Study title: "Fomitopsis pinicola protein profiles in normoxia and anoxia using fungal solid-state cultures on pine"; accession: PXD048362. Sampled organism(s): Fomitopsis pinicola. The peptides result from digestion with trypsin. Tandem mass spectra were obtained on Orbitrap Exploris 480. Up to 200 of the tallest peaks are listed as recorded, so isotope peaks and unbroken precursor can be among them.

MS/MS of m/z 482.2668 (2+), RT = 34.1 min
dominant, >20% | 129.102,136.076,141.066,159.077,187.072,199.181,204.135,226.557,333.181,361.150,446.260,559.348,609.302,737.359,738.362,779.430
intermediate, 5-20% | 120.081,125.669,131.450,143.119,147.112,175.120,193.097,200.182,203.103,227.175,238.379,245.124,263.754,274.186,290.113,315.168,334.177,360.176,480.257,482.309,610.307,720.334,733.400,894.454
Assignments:
120.081	imm F
175.120	y1
199.181	a2
200.182	a2 isotope
227.175	b2
245.124	y2-NH3
360.176	y6-H2O++
480.257	y4
609.302	y5
610.307	y5 isotope
720.334	y6-NH3
737.359	y6
738.362	y6 isotope
Likeliest peptide: LIQEFASR (near certain)
PTMs: none
Elemental formula: C43H70N12O13
Precursor mass error: +0.5 ppm
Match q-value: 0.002
Measured neutral mass: 962.519 Da
Likely also present: ADGYILEGK (2+), giving y1 147.112, b2 187.072, y2 204.135, y4 446.260, y5 559.348, y7 779.430, y8 894.454